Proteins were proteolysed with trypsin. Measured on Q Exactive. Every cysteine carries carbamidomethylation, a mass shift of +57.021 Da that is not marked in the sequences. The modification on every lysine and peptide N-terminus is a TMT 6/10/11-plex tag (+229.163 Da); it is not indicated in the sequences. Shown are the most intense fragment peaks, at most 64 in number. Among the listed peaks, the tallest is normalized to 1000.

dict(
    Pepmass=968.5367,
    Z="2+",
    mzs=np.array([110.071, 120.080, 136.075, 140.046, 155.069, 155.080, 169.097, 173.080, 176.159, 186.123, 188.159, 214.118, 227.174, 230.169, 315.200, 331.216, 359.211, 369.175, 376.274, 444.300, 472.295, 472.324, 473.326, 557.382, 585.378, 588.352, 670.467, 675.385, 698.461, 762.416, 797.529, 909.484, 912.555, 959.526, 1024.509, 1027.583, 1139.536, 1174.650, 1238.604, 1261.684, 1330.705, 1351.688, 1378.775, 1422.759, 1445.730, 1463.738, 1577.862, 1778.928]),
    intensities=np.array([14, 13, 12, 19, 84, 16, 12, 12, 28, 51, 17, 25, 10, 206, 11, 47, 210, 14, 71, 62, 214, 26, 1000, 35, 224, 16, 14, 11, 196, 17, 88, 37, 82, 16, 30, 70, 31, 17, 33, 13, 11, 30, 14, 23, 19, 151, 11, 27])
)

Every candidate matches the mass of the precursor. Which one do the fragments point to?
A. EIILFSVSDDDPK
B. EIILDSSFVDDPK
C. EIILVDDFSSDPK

C, sequence EIILVDDFSSDPK.

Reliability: 99%
Matched peaks: y1 376.274, y2 473.326, y3 588.352, y4 675.385, y5 762.416, y6 909.484, y7 1024.509, y8 1139.536, y9 1238.604, y10 1351.688, y12 1577.862, b1 359.211, b2 472.295, b3 585.378, b4 698.461, b5 797.529, b6 912.555, b7 1027.583, b8 1174.650, b9 1261.684, b11 1463.738, b10-H2O 1330.705, b11-H2O 1445.730, a1 331.216, a2 444.300, a3 557.382, a4 670.467, precursor-H2O++ 959.526, internal-II 227.174, imm(F) 120.080, cleaved tag 230.169